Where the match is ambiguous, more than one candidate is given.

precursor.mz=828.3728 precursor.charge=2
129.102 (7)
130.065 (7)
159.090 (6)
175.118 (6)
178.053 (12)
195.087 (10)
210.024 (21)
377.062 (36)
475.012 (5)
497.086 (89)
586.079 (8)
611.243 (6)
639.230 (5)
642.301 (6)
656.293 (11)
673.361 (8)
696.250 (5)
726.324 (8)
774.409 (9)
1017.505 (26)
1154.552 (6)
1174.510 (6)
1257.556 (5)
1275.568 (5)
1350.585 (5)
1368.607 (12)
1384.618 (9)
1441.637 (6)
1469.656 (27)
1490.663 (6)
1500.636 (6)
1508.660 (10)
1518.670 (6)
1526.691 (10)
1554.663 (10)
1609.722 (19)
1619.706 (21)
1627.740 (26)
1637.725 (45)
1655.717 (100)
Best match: [Gln->pyro-Glu]-QSESSHGWTGPSTGVR
Probability correct: 0.90
Modified residues: cyclisation to pyroglutamate on the N-terminus
Chemical formula: C69H102N22O26
Theoretical neutral mass: 1654.7336 Da
Matched intensity: 15%
Observed mass: 1654.731 Da
Order taken from the database: Q1-S5, G10-V15
Assigned peaks: imm(W) 159.09, y1 175.12, a6 611.24, b6 639.23, y13-NH3++ 656.29, y7 673.36, b7 696.25, y8 774.41, y10 1017.51, y11 1154.55, y15-H2O 1526.69

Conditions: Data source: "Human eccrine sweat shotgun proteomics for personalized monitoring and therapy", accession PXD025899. Source organism: Homo sapiens. Recorded for this sample: material: eccrine sweat; clinical group: healthy. Protein cleavage by trypsin. Spectrometer: Q Exactive Plus. Where isotope peaks gave a fragment's charge, it was converted to its singly charged m/z.